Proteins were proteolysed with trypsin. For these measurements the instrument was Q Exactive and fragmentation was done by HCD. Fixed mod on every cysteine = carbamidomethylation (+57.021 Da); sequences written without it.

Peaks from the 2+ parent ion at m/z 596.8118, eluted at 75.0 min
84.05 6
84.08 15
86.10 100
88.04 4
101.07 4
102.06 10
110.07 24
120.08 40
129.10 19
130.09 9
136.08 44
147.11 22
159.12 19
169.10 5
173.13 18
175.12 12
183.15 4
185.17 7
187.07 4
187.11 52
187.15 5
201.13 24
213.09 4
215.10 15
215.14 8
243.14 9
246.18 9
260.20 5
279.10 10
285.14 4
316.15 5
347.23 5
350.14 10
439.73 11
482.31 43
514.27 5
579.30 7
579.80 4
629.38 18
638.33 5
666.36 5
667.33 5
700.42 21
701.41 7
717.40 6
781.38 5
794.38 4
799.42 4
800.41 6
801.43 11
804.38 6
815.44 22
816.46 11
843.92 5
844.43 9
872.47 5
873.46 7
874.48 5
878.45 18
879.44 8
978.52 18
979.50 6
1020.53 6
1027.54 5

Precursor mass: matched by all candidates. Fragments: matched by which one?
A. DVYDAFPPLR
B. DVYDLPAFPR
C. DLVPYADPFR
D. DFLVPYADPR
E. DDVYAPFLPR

A - DVYDAFPPLR. How many b and y ions match? 7 for A, 5 for B, 1 for C, 1 for D and 3 for E.

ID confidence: 0.99
Annotated peaks: 175.12: y1, 482.31: y4, 629.38: y5, 700.42: y6, 815.44: y7, 978.52: y8, 215.10: b2, 88.04: a1, 187.11: a2, 187.07: int DA, 279.10: int YD, 350.14: int YDA, 86.10: Imm-L/I, 120.08: Imm-F, 136.08: Imm-Y